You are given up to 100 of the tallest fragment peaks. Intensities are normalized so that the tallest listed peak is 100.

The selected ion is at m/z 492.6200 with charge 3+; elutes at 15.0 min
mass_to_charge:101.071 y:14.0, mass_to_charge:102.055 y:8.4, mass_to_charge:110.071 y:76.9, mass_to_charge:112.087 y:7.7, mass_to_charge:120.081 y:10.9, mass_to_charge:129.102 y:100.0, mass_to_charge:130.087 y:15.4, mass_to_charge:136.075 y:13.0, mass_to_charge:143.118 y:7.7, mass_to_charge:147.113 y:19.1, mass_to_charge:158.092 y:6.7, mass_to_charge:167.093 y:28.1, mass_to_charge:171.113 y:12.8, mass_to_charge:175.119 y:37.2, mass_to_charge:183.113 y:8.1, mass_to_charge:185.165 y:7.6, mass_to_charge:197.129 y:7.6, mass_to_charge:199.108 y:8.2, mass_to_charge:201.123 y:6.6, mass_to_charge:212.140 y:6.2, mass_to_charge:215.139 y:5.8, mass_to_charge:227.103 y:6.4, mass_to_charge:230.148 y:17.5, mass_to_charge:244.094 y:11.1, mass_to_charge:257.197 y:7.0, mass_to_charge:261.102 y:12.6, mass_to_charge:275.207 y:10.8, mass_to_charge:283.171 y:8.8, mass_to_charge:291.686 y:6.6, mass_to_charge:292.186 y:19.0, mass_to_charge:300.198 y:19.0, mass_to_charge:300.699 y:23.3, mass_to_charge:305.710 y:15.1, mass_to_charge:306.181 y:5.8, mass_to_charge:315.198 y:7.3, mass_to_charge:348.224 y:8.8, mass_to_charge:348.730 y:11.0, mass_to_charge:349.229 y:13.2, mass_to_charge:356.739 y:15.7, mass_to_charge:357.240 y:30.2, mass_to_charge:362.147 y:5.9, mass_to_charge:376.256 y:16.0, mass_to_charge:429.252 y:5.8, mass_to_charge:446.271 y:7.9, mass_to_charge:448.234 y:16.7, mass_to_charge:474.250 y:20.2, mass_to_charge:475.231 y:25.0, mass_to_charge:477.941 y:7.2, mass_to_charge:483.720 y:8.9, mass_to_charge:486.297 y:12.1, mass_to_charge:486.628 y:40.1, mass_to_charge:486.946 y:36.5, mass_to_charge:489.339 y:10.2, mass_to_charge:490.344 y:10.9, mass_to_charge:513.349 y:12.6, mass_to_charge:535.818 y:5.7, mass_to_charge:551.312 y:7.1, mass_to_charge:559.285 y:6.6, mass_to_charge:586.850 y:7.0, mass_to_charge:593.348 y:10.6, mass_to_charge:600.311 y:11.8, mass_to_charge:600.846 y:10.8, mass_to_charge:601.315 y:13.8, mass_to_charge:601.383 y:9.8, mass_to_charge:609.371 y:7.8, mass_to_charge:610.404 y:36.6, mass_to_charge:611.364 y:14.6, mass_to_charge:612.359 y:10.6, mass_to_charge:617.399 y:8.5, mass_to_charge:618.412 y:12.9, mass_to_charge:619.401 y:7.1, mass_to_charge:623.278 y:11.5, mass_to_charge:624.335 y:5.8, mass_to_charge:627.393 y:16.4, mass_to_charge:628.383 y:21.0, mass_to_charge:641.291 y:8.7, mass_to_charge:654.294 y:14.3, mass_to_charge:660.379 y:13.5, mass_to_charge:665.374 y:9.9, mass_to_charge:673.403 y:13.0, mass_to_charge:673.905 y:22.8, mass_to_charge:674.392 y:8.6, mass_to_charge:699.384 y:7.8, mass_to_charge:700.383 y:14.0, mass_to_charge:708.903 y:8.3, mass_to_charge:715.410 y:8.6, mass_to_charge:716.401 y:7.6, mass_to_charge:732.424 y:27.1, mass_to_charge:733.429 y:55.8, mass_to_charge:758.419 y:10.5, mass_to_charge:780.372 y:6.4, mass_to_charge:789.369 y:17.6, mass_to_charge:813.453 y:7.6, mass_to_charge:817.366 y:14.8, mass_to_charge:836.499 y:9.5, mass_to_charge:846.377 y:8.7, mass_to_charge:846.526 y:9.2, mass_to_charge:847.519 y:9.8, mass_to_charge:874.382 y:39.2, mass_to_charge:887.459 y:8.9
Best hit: RVLTREQFAVTR (90%)
Mass error: +0.9 ppm; Explained intensity: 12%; Protein: Multifunctional fusion protein (msrB, B2UQK3); Protein's organism: Akkermansia muciniphila; Precursor neutral mass: 1474.838 Da
Ions assigned: 101.07 (immonium Q) | 102.06 (immonium E) | 112.09 (immonium R-17) | 120.08 (b2-17^2) | 158.09 (y1-17) | 175.12 (y1) | 429.25 (y4-17) | 446.27 (y4) | 486.95 (precursor-17^3) | 551.31 (b9^2) | 593.35 (y5) | 600.85 (b10^2) | 660.38 (y11^2)
Likely co-fragmented peptide: KKEQLIDQLTKK, 3+, precursor 491.30. Ions: 147.11 (y1) | 257.20 (b2) | 275.21 (y2) | 376.26 (y3) | 489.34 (y4) | 617.40 (y5) | 732.42 (y6)

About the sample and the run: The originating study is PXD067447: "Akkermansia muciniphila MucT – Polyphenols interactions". Sample: Akkermansia muciniphila ATCC BAA-835. The sample: strain: MucT (ATCC BAA-835); material: cells; medium: basal medium; treatment: vehicle control; time: 12 h. Protease for the digest: trypsin. The spectra come from Orbitrap Exploris 480, and fragmentation was by HCD.